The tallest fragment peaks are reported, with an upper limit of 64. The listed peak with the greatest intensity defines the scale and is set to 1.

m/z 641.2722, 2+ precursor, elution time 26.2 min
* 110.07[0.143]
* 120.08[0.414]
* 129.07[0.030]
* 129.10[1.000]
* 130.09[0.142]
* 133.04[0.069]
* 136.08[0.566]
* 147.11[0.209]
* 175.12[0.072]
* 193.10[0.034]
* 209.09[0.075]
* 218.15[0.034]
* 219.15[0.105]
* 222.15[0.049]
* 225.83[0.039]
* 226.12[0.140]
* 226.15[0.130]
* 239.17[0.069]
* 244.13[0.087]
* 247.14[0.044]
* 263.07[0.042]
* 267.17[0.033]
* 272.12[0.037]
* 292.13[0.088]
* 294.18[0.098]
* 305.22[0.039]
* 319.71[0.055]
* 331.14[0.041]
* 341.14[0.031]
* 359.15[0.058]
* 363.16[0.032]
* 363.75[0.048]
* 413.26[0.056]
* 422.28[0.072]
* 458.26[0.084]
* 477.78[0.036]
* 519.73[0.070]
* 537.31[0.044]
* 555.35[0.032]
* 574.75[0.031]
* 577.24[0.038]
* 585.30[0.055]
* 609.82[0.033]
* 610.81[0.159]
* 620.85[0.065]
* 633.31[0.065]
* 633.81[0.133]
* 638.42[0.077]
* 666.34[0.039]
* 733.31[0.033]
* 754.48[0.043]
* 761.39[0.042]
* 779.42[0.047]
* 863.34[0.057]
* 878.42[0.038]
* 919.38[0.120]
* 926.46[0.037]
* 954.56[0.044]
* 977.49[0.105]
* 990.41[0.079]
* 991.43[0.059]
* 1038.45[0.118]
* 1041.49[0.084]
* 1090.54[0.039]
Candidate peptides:
1) AGYAGEDC(cam)PKVD: 0.75
2) other: 0.25
Annotated peaks: 136.08 = immonium Y, 919.38 = y8, 292.13 = b3, 458.26 = y4, 990.41 = y9, 133.04 = immonium C(cam), 577.24 = y10++, 733.31 = y6, 363.16 = b4, 574.75 = b11++, 129.07 = b2

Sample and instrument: The sample originates from Homo sapiens. Conditions of this sample: strain: Expi293F; material: purified recombinant PBAF complex bound to acetylated nucleosome; treatment: DSS cross-linking with ADP-BeF3. The protein sample was treated with trypsin for digestion. Run on Q Exactive, fragmented with HCD.